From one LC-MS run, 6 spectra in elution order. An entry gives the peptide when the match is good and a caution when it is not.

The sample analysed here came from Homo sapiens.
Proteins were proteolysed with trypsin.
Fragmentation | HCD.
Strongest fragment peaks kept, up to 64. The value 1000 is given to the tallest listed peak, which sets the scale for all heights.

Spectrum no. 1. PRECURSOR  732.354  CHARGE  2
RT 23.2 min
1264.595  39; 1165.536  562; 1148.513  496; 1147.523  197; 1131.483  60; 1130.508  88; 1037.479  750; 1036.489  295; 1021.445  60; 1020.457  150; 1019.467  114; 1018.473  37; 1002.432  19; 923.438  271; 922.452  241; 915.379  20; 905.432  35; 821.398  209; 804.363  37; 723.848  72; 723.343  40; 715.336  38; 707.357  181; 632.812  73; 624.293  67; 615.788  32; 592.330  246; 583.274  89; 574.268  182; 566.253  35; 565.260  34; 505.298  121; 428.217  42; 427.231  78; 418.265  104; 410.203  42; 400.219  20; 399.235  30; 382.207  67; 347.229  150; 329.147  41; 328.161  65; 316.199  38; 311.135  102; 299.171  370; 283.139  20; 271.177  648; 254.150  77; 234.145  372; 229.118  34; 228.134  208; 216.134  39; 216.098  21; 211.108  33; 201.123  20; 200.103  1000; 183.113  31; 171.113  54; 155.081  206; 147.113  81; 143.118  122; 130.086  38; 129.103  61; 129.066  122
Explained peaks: 147.113: y1; 234.145: y2; 347.229: y3; 418.265: y4; 505.298: y5; 592.330: y6; 707.357: y7; 821.398: y8; 922.452: y9; 1037.479: y10; 1165.536: y11; 583.274: y11²⁺; 1264.595: y12; 632.812: y12²⁺; 129.066: b2; 200.103: b3; 299.171: b4; 427.231: b5; 129.103: y1-H2O; 130.086: y1-NH3; 216.134: y2-H2O; 1019.467: y10-H2O; 1020.457: y10-NH3; 1147.523: y11-H2O; 1148.513: y11-NH3; 574.268: y11-H2O²⁺; 624.293: y12-NH3²⁺; 410.203: b5-NH3; 271.177: a4; 399.235: a5; 723.343: prec-H2O²⁺; 143.118: int(AV-CO); 171.113: int(AV); 183.113: int(LS-H2O); 201.123: int(LS); 216.098: int(TN); 228.134: int(VQ)
Best match: AGAVQN(deam)TNDSSALSK (65%); alternatively AGAVQ(deam)NTNDSSALSK (30%)
The doubt is over which residue is modified.

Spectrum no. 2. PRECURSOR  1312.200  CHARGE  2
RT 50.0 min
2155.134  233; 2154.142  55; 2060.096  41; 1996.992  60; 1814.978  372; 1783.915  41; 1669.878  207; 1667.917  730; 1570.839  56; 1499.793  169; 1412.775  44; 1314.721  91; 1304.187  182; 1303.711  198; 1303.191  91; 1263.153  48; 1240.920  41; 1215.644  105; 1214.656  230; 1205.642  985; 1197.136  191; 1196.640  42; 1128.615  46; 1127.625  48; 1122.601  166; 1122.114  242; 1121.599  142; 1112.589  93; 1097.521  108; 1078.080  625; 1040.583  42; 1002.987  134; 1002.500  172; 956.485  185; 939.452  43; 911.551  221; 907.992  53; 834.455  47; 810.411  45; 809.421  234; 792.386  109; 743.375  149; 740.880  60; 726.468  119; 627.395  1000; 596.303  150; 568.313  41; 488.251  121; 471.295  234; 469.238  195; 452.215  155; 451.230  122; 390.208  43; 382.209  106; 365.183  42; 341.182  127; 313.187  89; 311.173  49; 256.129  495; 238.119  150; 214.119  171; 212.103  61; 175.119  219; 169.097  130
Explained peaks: 175.119: y1; 627.395: y5; 726.468: y6; 911.551: y8; 1040.583: y9; 1127.625: y10; 1214.656: y11; 1412.775: y13; 1499.793: y14; 1570.839: y15; 1667.917: y16; 834.455: y16²⁺; 1814.978: y17; 907.992: y17²⁺; 2155.134: y21; 1078.080: y21²⁺; 1121.599: y22²⁺; 1205.642: y24²⁺; 214.119: b2; 311.173: b3; 382.209: b4; 469.238: b5; 809.421: b9; 956.485: b10; 1996.992: b21; 1196.640: y11-H2O; 1112.589: y22-H2O²⁺; 1197.136: y24-NH3²⁺; 365.183: b4-NH3; 451.230: b5-H2O; 452.215: b5-NH3; 792.386: b9-NH3; 939.452: b10-NH3; 1303.191: prec-H2O²⁺; 169.097: int(PA); 212.103: int(NP); 238.119: int(PAS-H2O); 256.129: int(PAS); 341.182: int(PSGV); 488.251: int(PSGVF)
Best match: VNPASPSGVFPASVVSSEGQVPNLKR (98%)
Matched intensity: 76% | Residues whose order the peaks leave open: V1-N2, P6-V9, G19-Q20, P22-K25

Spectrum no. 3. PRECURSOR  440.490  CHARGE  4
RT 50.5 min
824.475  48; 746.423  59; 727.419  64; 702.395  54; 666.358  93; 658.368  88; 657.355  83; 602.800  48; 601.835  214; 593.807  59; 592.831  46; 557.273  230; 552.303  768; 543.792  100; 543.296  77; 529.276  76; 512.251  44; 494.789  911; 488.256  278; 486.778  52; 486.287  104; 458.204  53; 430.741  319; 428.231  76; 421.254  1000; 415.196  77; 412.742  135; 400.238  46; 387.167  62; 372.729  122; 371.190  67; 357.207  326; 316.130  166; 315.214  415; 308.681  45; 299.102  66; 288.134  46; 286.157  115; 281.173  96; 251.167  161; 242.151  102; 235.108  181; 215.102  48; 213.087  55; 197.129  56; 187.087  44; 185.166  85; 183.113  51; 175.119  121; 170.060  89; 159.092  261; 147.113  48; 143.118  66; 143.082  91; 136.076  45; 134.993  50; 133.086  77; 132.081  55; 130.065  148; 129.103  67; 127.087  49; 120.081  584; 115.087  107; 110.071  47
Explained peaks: 147.113: y1; 315.214: y5²⁺; 372.729: y6²⁺; 421.254: y7²⁺; 281.173: y7³⁺; 494.789: y8²⁺; 552.303: y9²⁺; 601.835: y10²⁺; 666.358: y11²⁺; 143.082: b2; 242.151: b3; 428.231: b4; 557.273: b5; 129.103: y1-H2O; 727.419: y6-NH3; 824.475: y7-NH3; 412.742: y7-NH3²⁺; 543.296: y9-H2O²⁺; 543.792: y9-NH3²⁺; 592.831: y10-H2O²⁺; 657.355: y11-H2O²⁺; 115.087: a2; 400.238: a4; 529.276: a5; 213.087: int(PD); 215.102: int(VD); 286.157: int(VW); 288.134: int(WE-CO); 316.130: int(WE); 415.196: int(VWE); 120.081: imm. F; 159.092: imm. W
Best match: AAVWEVDFPDVARRK (99%)
Matched intensity: 68% | Residues whose order the peaks leave open: V11-R14

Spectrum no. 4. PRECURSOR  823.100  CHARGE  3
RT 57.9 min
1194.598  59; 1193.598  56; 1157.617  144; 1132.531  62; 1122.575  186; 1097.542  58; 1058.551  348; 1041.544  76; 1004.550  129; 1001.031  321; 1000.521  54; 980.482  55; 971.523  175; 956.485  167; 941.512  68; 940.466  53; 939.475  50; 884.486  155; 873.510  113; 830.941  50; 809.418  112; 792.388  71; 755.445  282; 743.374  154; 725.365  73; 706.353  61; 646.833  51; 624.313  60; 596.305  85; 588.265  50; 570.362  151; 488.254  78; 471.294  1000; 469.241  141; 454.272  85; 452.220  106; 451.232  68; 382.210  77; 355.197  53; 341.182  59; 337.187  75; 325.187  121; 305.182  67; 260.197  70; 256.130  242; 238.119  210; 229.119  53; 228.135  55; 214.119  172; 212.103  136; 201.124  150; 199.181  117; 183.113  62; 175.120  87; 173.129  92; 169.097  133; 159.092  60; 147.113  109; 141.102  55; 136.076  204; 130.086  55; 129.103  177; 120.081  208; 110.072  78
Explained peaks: 147.113: y1; 260.197: y2; 471.294: y4; 570.362: y5; 755.445: y7; 884.486: y8; 971.523: y9; 1058.551: y10; 1157.617: y11; 214.119: b2; 382.210: b4; 469.241: b5; 809.418: b9; 956.485: b10; 129.103: y1-H2O; 130.086: y1-NH3; 454.272: y4-NH3; 451.232: b5-H2O; 452.220: b5-NH3; 792.388: b9-NH3; 1193.598: b13-H2O; 141.102: int(PA-CO); 169.097: int(PA); 212.103: int(NP); 228.135: int(QV); 238.119: int(PAS-H2O); 256.130: int(PAS); 325.187: int(QVP); 341.182: int(PSGV); 355.197: int(PASV); 488.254: int(PSGVF); 120.081: imm. F; 1194.598: b13-H2O iso1
Best match: VNPASPSGVFPASVVSSEGQVPNLK (99%)
Matched intensity: 64% | Residues whose order the peaks leave open: V1-N2, P3-A4, P6-V9, P11-V14, G19-Q20, P22-N23

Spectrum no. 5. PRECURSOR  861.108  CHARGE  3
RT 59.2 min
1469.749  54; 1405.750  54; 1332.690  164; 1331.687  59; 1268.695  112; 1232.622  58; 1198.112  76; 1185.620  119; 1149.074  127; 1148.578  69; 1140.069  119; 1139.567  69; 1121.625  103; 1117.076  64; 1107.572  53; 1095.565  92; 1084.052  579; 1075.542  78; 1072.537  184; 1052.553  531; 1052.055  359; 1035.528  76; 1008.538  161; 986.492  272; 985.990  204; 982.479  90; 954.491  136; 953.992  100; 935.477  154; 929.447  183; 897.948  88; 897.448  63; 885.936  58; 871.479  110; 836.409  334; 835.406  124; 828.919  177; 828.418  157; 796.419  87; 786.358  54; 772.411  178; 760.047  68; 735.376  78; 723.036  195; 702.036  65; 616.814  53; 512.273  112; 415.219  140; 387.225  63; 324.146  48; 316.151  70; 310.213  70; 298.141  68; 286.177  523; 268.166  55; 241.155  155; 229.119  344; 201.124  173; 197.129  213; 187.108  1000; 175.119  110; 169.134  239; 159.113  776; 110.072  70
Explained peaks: 175.119: y1; 836.409: y7; 935.477: y8; 1072.537: y9; 1185.620: y10; 1332.690: y11; 1469.749: y12; 735.376: y12²⁺; 828.418: y13²⁺; 885.936: y14²⁺; 929.447: y15²⁺; 985.990: y16²⁺; 1035.528: y17²⁺; 1084.052: y18²⁺; 1148.578: y19²⁺; 1198.112: y20²⁺; 187.108: b2; 286.177: b3; 415.219: b4; 512.273: b5; 772.411: y7-CH4SO; 871.479: y8-CH4SO; 1008.538: y9-CH4SO; 1121.625: y10-CH4SO; 1268.695: y11-CH4SO; 1405.750: y12-CH4SO; 796.419: y13-CH4SO²⁺; 897.448: y15-CH4SO²⁺; 953.992: y16-CH4SO²⁺; 1052.055: y18-CH4SO²⁺; 1075.542: y18-NH3²⁺; 1139.567: y19-H2O²⁺; 268.166: b3-H2O; 159.113: a2; 387.225: a4; 169.134: int(PV-CO); 197.129: int(PV); 201.124: int(LS); 229.119: int(VE); 298.141: int(LSD-H2O); 310.213: int(PVL); 316.151: int(LSD); 324.146: int(WH); 110.072: imm. H; 828.919: y13²⁺ iso1; 897.948: y15-CH4SO²⁺ iso1; 954.491: y16-CH4SO²⁺ iso1; 986.492: y16²⁺ iso1; 1052.553: y18-CH4SO²⁺ iso1; 1140.069: y19-H2O²⁺ iso1; 1149.074: y19²⁺ iso1
Best match: SVVEPVLSDWHFLHVGTM(ox)AWVR (99%)
Matched intensity: 89% | Residues whose order the peaks leave open: S1-V2, G16-V21

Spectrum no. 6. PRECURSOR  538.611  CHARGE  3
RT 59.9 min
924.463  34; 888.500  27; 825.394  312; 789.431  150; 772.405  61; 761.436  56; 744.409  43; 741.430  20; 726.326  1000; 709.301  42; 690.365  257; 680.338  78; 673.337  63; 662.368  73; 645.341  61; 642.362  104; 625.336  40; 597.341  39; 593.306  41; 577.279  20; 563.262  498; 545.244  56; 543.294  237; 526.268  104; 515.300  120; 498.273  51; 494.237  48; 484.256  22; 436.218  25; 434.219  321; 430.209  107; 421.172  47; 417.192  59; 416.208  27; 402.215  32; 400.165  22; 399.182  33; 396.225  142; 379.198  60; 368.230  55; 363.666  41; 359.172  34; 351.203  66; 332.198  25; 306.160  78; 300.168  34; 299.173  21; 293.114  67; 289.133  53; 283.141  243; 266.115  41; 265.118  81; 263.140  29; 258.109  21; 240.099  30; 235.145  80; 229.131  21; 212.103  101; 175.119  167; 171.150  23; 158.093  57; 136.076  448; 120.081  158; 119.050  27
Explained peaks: 175.119: y1; 306.160: y2; 434.219: y3; 563.262: y4; 726.326: y5; 363.666: y5²⁺; 825.394: y6; 924.463: y7; 359.172: b3; 430.209: b4; 543.294: b5; 690.365: b6; 789.431: b7; 888.500: b8; 158.093: y1-NH3; 289.133: y2-NH3; 416.208: y3-H2O; 417.192: y3-NH3; 709.301: y5-NH3; 526.268: b5-NH3; 673.337: b6-NH3; 772.405: b7-NH3; 402.215: a4; 515.300: a5; 662.368: a6; 761.436: a7; 212.103: int(PN); 235.145: int(VY-CO); 240.099: int(EQ-H2O); 258.109: int(EQ); 263.140: int(VY); 265.118: int(YE-CO); 283.141: int(PNA); 293.114: int(YE); 299.173: int(NAL); 332.198: int(ALF); 396.225: int(PNAL); 421.172: int(YEQ); 642.362: int(PNALFV); 120.081: imm. F; 136.076: imm. Y
Best match: FPNALFVVYEQMR (99%)
Matched intensity: 86% | Residues whose order the peaks leave open: F1-N3